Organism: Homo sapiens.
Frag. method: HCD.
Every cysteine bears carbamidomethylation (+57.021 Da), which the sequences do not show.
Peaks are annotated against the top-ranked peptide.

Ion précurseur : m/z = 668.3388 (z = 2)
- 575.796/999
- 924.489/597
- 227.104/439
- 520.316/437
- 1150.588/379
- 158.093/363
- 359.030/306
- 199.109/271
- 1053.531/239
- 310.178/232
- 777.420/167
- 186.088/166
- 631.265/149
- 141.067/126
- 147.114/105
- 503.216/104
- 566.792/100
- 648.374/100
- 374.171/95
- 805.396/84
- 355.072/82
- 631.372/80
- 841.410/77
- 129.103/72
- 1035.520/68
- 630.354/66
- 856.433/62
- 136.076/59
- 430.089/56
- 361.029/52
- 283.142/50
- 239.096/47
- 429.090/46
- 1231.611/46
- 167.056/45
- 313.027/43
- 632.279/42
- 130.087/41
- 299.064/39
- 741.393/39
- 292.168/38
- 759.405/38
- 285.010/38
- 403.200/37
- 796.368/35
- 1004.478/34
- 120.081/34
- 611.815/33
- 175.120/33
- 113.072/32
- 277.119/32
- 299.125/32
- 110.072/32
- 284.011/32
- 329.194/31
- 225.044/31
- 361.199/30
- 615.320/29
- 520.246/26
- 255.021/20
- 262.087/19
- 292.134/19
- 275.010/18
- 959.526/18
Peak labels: 147.114 -> y(1) +K, 310.178 -> y(2) +Y, 520.316 -> y(4) +PI, 648.374 -> y(5) +Q, 777.420 -> y(6) +E, 924.489 -> y(7) +F, 1053.531 -> y(8) +E, 1150.588 -> y(9) +P, 575.796 -> y(9)^2+, 186.088 -> b(2) +NA, 283.142 -> b(3) +P, 129.103 -> y(1)-18, 130.087 -> y(1)-17, 292.168 -> y(2)-18, 759.405 -> y(6)-18, 1035.520 -> y(8)-18, 566.792 -> y(9)-18^2+, 158.093 -> a(2), 199.109 -> internal PE-28, 227.104 -> internal PE, 277.119 -> internal EF, 374.171 -> internal PEF, 503.216 -> internal PEFE, 120.081 -> F immonium, 136.076 -> Y immonium
Interpretation: NAPEFEQPIYK
Confidence: secure
Formula: C62H90N14O19; Monoisotopic mass: 1334.6507 Da; Backbone bonds with an ion: 8 of 10; Protein match: Protocadherin beta-16 (PCDHB16, Q9NRJ7); Taxon: Homo sapiens; Observed mass: 1334.663 Da